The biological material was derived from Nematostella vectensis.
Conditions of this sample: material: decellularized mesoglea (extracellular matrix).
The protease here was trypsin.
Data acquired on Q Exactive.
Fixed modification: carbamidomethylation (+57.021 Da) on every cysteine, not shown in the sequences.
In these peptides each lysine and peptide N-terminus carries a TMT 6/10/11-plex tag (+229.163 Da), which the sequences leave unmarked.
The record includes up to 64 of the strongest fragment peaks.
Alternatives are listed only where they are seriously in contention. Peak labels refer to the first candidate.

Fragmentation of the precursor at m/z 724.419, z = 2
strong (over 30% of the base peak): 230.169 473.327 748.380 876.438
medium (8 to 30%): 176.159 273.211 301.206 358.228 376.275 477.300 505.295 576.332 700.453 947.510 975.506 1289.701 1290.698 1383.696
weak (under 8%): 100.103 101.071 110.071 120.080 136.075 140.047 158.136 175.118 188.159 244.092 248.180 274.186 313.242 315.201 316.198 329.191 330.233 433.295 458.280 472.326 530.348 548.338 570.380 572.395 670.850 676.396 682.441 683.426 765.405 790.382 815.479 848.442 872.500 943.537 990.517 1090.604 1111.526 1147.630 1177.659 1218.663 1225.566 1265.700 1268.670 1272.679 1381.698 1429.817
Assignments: y(1) (376.275) | y(2) (473.327) | y(3) (572.395) | y(4) (700.453) | y(5) (815.479) | y(6) (872.500) | y(7) (943.537) | y(8) (1090.604) | y(9) (1147.630) | b(1) (301.206) | b(2) (358.228) | b(3) (505.295) | b(4) (576.332) | b(6) (748.380) | b(7) (876.438) | b(8) (975.506) | y(4)-H2O (682.441) | y(4)-NH3 (683.426) | a(1) (273.211) | a(2) (330.233) | a(3) (477.300) | a(4) (548.338) | a(7) (848.442) | a(8) (947.510) | int. DQ (244.092) | imm. Q (101.071) | imm. F (120.080) | whole tag (230.169)
Candidate: AGFAGDQVPK [very high]
Molecular formula: C60[13C]8H108N14[15N]2O18
Backbone bonds with an ion: 9 of 9
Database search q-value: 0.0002
Protein: Beta-centractin (NEMVEDRAFT_v1g159077, A7RID7)
Position in protein: 23-32
Protein's organism: Nematostella vectensis
Measured neutral mass: 1446.823 Da
Stretches of unproven order: none